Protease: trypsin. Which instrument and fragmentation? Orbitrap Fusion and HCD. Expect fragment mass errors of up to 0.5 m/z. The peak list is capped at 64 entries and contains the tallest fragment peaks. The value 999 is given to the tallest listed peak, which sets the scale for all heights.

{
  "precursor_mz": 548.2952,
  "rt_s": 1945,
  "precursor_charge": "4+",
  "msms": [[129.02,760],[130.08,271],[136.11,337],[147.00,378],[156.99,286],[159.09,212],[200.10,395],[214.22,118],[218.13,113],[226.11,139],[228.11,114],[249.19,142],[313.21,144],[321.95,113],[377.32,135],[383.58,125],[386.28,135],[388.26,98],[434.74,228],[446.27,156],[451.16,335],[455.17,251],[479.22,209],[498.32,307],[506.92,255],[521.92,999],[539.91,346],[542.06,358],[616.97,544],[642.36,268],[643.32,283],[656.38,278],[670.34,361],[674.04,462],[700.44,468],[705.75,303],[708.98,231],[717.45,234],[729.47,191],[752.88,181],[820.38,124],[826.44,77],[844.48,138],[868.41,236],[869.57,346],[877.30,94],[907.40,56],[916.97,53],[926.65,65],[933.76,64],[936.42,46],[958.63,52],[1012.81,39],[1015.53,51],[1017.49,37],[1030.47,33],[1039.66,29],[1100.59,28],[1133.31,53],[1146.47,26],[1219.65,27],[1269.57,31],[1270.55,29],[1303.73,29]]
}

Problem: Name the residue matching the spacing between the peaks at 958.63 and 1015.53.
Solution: Delta = 56.90; match: glycine (G) (residue mass 57.02).

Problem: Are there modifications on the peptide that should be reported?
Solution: None.

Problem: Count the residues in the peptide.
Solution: 21 residues.

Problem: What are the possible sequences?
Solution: LRLDTASSNGYQRPGSVVAAK - high, 99%

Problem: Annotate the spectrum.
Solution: 129.02 (y1-H2O) | 616.97 (y12++) | 674.04 (y13++) | 200.10 (y2-H2O) | 147.00 (y1) | 670.34 (b6) | 539.91 (b15+++) | 136.11 (Y immonium) | 498.32 (b4) | 642.36 (a6) | 506.92 (y10++) | 717.45 (y14++) | 729.47 (a7) | 844.48 (b8) | 218.13 (y2) | 388.26 (y4) | 826.44 (b8-H2O) | 958.63 (b9) | 1015.53 (b10)

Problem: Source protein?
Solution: Rho GTPase-activating protein 42 (Arhgap42, B2RQE8), residues 749 to 769.

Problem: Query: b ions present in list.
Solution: b4, b6, b8, b9, b10 and b15.